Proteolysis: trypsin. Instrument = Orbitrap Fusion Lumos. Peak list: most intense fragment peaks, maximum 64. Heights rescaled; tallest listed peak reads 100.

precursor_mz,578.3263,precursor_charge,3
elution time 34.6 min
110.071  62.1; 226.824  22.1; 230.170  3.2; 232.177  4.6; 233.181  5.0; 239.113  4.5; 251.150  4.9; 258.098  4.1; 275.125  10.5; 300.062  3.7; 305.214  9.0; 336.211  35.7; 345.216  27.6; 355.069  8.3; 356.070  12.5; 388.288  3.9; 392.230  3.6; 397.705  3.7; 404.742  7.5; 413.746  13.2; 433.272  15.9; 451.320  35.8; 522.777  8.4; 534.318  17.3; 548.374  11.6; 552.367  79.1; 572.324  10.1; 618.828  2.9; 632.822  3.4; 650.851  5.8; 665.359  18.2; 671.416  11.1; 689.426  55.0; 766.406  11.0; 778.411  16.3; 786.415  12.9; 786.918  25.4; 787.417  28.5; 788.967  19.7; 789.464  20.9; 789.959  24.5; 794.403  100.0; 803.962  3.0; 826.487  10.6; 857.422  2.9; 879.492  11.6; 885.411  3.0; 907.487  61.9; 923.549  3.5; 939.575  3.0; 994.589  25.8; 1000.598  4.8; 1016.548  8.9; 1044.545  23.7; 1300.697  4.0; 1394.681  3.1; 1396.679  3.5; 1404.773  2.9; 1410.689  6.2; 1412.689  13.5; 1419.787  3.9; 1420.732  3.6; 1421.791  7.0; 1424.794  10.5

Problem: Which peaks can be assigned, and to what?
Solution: 110.071 [Imm-H]; 239.113 [int(HT)]; 251.150 [int(IH)]; 275.125 [int(HH)]; 305.214 [whole tag]; 336.211 [y3-H2O²⁺]; 345.216 [y3²⁺]; 404.742 [y4-H2O²⁺]; 413.746 [y4²⁺]; 433.272 [b1]; 451.320 [y1]; 522.777 [b6²⁺]; 534.318 [b2]; 552.367 [y2]; 572.324 [precursor-H2O³⁺]; 632.822 [b8-H2O²⁺]; 650.851 [y8²⁺]; 665.359 [b3]; 671.416 [y3-H2O]; 689.426 [y3]; 766.406 [a4]; 794.403 [b4]; 826.487 [y4]; 879.492 [a5]; 907.487 [b5]; 939.575 [y5]; 1016.548 [a6]; 1044.545 [b6]; 1300.697 [y8]

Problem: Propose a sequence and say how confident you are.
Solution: [+304.2071]-QTMEIHHTK[+304.2071], almost certain

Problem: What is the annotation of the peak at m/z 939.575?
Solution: m/z 939.575 is identified as y5, representing the last 5 residues (IHHTK), charge 1+.

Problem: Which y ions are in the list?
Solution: y1, y2, y3, y4, y5 and y8.

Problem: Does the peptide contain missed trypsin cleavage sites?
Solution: Zero missed sites.

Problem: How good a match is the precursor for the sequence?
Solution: The theoretical m/z is 578.3268, which gives an error of -1.0 ppm.